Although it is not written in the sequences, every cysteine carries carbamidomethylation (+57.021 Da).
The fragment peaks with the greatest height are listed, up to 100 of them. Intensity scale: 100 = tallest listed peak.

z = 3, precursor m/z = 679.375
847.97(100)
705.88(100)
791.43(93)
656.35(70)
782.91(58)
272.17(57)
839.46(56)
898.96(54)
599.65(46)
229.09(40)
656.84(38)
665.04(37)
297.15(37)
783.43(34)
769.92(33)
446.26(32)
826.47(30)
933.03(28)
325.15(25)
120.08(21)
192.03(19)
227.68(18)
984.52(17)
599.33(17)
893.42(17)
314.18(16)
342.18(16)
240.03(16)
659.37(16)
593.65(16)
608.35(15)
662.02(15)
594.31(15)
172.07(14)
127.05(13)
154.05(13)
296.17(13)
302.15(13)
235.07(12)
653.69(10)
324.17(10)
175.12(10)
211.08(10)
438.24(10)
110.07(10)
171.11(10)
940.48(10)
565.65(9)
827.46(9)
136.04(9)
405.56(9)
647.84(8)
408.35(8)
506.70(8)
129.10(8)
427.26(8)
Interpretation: GNGLIK(carb)VNGRPLEMIEPR [90%]
Modifications: carbamylation on K6 | Theoretical neutral mass: 2035.0997 Da | Bond coverage: 10 of 17 | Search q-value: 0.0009 | From protein: Small ribosomal subunit protein uS9 (RPS16, P62249) | Position in protein: 28-45 | Taxon: Homo sapiens | Residues whose order the peaks leave open: G1-N2, G9-R10, P11-E16
Explained peaks: 175.12 is y1; 272.17 is y2; 984.52 is y8; 599.33 is y10^2; 656.35 is y11^2; 705.88 is y12^2; 791.43 is y13^2; 847.97 is y14^2; 933.03 is y16^2; 172.07 is b2; 229.09 is b3; 342.18 is b4; 782.91 is y13-NH3^2; 211.08 is b3-H2O; 324.17 is b4-H2O; 325.15 is b4-NH3; 438.24 is b5-NH3; 608.35 is b6-H2O; 314.18 is a4; 171.11 is int GL

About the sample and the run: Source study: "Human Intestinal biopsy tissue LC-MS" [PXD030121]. Sample source (organism): Homo sapiens. Conditions of this sample: material: colon biopsy tissue; clinical group: severe ulcerative colitis; treatment: none (no infliximab history). enzyme=trypsin. Instrument: Orbitrap Exploris 480 (fragmentation by HCD).